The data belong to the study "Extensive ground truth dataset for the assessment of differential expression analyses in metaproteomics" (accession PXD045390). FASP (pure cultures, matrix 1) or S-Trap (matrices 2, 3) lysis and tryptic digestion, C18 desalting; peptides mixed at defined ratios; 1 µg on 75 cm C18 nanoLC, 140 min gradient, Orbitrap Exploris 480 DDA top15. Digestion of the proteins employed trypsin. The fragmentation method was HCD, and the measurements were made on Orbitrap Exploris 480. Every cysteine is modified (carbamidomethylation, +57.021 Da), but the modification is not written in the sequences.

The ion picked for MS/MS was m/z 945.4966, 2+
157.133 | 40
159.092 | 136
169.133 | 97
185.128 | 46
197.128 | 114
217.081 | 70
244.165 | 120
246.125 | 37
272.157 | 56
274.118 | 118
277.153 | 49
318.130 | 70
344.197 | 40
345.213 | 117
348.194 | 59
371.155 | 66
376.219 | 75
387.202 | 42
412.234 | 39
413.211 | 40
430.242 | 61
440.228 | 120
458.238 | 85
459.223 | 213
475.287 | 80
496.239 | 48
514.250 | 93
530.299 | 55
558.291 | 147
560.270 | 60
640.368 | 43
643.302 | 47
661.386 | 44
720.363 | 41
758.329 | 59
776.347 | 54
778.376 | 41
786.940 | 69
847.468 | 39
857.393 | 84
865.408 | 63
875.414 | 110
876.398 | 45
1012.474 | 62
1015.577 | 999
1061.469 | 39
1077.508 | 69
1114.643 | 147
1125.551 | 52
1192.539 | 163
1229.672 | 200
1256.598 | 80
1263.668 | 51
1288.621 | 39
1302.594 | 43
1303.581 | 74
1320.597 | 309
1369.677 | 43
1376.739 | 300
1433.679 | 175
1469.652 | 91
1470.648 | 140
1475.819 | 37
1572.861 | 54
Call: TDTPVFDVPASVSVVTQK
Certainty: 99%
Mods: none | Formula: C84H136N20O29 | Share of listed intensity explained: 50% | Cleavages seen: 10 of 17 | Protein match: Outer membrane siderophore receptor (fhuA1, Q1M7I1) | Protein positions: 76-93 | Species: Rhizobium johnstonii | Residues the ladder does not order: T1-D2, P9-V12, S13-V14, T16-K18
Annotated peaks: 169.133 is internal-PV-28; 197.128 is internal-PV; 217.081 is b2; 318.130 is b3; 344.197 is internal-PVF; 376.219 is y3; 459.223 is internal-PVFD; 475.287 is y4; 496.239 is b5-18; 514.250 is b5; 558.291 is internal-PVFDV; 643.302 is b6-18; 661.386 is y6; 758.329 is b7-18; 776.347 is b7; 786.940 is y15^2; 875.414 is b8; 1015.577 is y10; 1114.643 is y11; 1229.672 is y12; 1376.739 is y13; 1475.819 is y14; 1572.861 is y15
Apparently also in the isolation window: ALSWIQDDELM[+15.9949]EVTPK (2+), giving 185.128 is b2; 244.165 is y2; 345.213 is y3; 458.238 is b4; 720.363 is y6; 1077.508 is y9; 1192.539 is y10; 1320.597 is y11; 1433.679 is y12